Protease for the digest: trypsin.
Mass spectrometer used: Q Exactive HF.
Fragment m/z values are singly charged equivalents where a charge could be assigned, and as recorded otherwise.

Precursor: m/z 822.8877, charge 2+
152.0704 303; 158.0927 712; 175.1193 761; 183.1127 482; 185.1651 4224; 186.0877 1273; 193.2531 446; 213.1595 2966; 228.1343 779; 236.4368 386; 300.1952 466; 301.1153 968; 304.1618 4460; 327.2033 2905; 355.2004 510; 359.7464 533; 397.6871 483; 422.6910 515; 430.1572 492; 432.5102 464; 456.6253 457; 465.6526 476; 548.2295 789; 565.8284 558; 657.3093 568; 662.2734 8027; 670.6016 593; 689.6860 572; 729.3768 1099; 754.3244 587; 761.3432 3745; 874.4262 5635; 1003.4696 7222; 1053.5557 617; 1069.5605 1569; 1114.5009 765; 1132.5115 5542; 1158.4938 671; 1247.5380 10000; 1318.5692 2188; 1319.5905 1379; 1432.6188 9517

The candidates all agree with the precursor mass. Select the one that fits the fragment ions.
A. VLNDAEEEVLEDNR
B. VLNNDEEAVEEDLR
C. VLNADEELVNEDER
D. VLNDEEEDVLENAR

C fits best. Looking at matched b and y ions, we get 8 for A, 5 for B, 13 for C and 5 for D.

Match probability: 99%
Annotated peaks: y10 = 1247.5380; y12 = 1432.6188; y5 = 662.2734; y8 = 1003.4696; y7 = 874.4262; y9 = 1132.5115; y2 = 304.1618; a2 = 185.1651; y6 = 761.3432; b2 = 213.1595; b3 = 327.2033; y11 = 1318.5692; internal NA = 186.0877; internal NAD = 301.1153; y4 = 548.2295; internal LN = 228.1343; y9-H2O = 1114.5009; y1 = 175.1193; y1-NH3 = 158.0927; b7-NH3 = 754.3244; internal NADE = 430.1572